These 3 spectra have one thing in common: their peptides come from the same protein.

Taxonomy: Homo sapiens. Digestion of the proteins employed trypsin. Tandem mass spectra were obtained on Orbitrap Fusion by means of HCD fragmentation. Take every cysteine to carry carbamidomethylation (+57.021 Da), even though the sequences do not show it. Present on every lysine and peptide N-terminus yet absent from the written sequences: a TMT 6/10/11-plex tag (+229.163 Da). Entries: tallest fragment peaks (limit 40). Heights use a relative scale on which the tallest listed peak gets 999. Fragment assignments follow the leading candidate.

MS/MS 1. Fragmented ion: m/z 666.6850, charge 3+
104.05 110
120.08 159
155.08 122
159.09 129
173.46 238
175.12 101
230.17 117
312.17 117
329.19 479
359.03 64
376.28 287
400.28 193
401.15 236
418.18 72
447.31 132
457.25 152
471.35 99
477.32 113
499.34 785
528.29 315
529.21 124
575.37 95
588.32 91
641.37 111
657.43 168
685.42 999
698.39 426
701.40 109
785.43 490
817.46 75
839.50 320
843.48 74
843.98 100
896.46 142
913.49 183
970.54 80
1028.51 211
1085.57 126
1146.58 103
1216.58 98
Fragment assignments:
y1 +R	175.12
y3 +PG	329.19
y4 +Q	457.25
y5 +A	528.29
y6 +L	641.37
y7 +G	698.39
y8 +S	785.43
y9 +Q	913.49
y10 +D	1028.51
y12 +GM	1216.58
b2 +GL	400.28
b3 +V	499.34
b4 +W	685.42
b6 +PG	839.50
b7 +M	970.54
b8 +D	1085.57
y3-NH3	312.17
y9-NH3	896.46
a3	471.35
a4	657.43
int(PG)	155.08
int(PGMD)	401.15
int(PGMDQ)	529.21
imm(M)	104.05
imm(W)	159.09
intact tag	230.17
Proposed peptide: GLVWPGMDQSGLAQPGR
Match probability: 99%

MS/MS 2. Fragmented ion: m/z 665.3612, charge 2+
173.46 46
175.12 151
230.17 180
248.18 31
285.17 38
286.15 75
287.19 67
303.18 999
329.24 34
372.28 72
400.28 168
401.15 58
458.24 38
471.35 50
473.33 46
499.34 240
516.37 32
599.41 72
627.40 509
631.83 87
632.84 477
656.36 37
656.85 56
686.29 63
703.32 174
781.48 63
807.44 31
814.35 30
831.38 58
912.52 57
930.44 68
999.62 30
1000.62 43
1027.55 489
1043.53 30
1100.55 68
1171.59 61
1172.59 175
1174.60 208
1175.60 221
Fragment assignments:
y1 +R	175.12
y2 +Q	303.18
y6	703.32
y7 +Q	831.38
y8 +V	930.44
y9 +L	1043.53
b1 +G	287.19
b2 +L	400.28
b3 +V	499.34
b4 +Q	627.40
b6 +PG	781.48
b7 +M	912.52
b8 +D	1027.55
y2-H2O	285.17
y2-NH3	286.15
y6-NH3	686.29
y7-NH3	814.35
a2	372.28
a3	471.35
a4	599.41
p-H2O++	656.36
p-NH3++	656.85
int(PGMD)	401.15
intact tag	230.17
Proposed peptide: GLVQPGMDQR
Match probability: 99%

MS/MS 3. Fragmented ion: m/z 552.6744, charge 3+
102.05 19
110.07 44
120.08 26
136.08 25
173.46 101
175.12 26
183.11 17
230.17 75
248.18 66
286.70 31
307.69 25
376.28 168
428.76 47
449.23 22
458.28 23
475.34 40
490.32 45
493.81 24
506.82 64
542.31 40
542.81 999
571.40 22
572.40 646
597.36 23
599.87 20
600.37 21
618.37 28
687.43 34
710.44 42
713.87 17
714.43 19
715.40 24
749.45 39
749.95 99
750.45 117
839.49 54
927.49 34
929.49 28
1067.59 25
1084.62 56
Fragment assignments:
y1 +K	376.28
y2 +V	475.34
y3 +P	572.40
y3++	286.70
y4 +D	687.43
y8++	599.87
b2 +LD	458.28
b3++ +R	307.69
b5++ +LE	428.76
b7 +LD	1084.62
b7++	542.81
b3-NH3	597.36
b4-NH3	710.44
b5-NH3	839.49
b7-NH3	1067.59
imm(E)	102.05
intact tag	230.17
y8++ M+1	600.37
Proposed peptide: LDRLELDPVK
Match probability: 99%

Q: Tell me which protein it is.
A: Glutamine-rich protein 2 (QRICH2, Q9H0J4).